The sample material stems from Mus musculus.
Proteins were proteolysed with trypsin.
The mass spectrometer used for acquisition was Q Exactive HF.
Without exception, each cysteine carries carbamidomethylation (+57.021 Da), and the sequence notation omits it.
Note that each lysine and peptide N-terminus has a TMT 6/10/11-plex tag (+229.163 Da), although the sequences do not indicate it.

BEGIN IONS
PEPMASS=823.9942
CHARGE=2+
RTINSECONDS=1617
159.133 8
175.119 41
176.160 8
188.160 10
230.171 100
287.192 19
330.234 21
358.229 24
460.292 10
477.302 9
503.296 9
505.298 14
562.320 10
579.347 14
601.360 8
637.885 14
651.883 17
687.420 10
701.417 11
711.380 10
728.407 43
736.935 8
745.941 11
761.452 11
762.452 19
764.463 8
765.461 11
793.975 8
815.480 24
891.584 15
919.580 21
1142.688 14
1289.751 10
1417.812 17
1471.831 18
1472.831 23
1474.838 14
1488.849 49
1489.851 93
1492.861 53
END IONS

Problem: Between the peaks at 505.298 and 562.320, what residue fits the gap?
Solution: The match is glycine (G): gap 57.022, residue mass 57.021.

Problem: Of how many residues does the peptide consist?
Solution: 12 residues.

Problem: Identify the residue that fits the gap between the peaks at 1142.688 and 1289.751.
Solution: With a residue mass of 147.068, phenylalanine (F) matches the gap of 147.063.

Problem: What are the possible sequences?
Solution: GAFGKPQGTVAR (confident, 99%)

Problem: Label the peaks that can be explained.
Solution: y1 (175.119), intact tag (230.171), b1 (287.192), a2 (330.234), b2 (358.229), a3 (477.302), y5 (503.296), b3 (505.298), b4 (562.320), b8²⁺ (601.360), b9²⁺ (651.883), b10²⁺ (701.417), y7-NH3 (711.380), y7 (728.407), b11²⁺ (736.935), p-NH3²⁺ (815.480), a5 (891.584), b5 (919.580), y9 (1142.688), y10 (1289.751)

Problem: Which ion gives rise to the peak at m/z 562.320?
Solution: m/z 562.320 is due to b4, that is, the first 4 residues (GAFG), charge 1+.

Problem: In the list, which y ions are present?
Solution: y1, y5, y7, y9 and y10.